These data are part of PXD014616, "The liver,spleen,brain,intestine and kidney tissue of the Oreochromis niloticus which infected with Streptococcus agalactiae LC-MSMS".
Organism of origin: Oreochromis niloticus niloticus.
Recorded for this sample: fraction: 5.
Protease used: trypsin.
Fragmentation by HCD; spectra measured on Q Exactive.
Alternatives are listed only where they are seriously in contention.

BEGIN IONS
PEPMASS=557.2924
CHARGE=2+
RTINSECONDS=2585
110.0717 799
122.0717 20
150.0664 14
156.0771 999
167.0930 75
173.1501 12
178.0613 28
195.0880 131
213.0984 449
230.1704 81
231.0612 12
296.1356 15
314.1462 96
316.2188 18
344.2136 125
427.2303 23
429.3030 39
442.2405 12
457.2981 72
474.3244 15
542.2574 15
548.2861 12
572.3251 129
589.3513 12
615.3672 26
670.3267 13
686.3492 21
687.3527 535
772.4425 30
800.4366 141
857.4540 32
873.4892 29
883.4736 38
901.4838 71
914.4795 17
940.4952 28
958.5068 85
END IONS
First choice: [TMT6plex]-NIDDLTGH - 99%
Chemical formula: C44[13C]4H77N12[15N]O17; Theoretical neutral mass: 1112.5665 Da; Mass error: +3.4 ppm; Explained intensity: 93%; Cleavages seen: 7 of 7; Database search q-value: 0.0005; From protein: Hemoglobin subunit alpha-B (LOC109201896, A0A669CMU2); Observed mass: 1112.570 Da; Peptide ends: one end was not made by the enzyme; Order not shown by the fragments: none
Peak labels:
156.0771  y1
110.0717  imm(H)
687.3527  b4
213.0984  y2
800.4366  b5
195.0880  y2-H2O
572.3251  b3
344.2136  b1
314.1462  y3
958.5068  b7
230.1704  tag ion
457.2981  b2
901.4838  b6
429.3030  a2
883.4736  b6-H2O
772.4425  a5
873.4892  a6
940.4952  b7-H2O
427.2303  y4
316.2188  a1
296.1356  y3-H2O
542.2574  y5
670.3267  b4-NH3
548.2861  precursor-H2O²⁺
231.0612  int(DD)